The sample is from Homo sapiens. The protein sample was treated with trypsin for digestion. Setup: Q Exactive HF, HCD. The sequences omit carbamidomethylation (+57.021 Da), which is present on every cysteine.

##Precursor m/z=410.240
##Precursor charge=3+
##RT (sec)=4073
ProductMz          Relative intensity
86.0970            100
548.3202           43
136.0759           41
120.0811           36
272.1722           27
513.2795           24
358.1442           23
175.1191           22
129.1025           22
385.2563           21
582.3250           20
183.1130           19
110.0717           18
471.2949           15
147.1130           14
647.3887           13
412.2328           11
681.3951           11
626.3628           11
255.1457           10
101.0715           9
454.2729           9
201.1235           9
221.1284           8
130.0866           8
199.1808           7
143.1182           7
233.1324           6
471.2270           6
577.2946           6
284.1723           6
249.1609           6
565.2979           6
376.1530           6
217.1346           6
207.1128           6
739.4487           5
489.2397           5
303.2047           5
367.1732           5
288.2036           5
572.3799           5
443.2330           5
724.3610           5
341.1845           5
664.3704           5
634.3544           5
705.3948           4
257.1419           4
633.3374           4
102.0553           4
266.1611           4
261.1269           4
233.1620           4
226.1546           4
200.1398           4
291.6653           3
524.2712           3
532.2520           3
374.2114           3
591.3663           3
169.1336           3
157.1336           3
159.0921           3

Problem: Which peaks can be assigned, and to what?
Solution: 175.1191: y1 +R | 272.1722: y2 +P | 385.2563: y3 +L | 548.3202: y4 +Y | 647.3887: y5 +V | 226.1546: b2 +KP | 341.1845: b3 +D | 582.3250: b5 +LQ | 291.6653: b5++ | 681.3951: b6 +V | 255.1457: y2-NH3 | 565.2979: b5-NH3 | 664.3704: b6-NH3 | 86.0970: imm L/I | 101.0715: imm Q | 136.0759: imm Y

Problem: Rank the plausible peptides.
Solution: KPDLQVYLPR
How sure: 0.99

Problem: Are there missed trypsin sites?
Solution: No missed cleavages.

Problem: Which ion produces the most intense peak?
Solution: m/z 86.0970 is labelled imm L/I, which refers to the immonium ion of leucine or isoleucine.

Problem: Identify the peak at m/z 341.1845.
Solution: It is b3 at m/z 341.1845: the first 3 residues (KPD), charge 1+.

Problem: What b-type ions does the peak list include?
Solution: b2, b3, b5 and b6.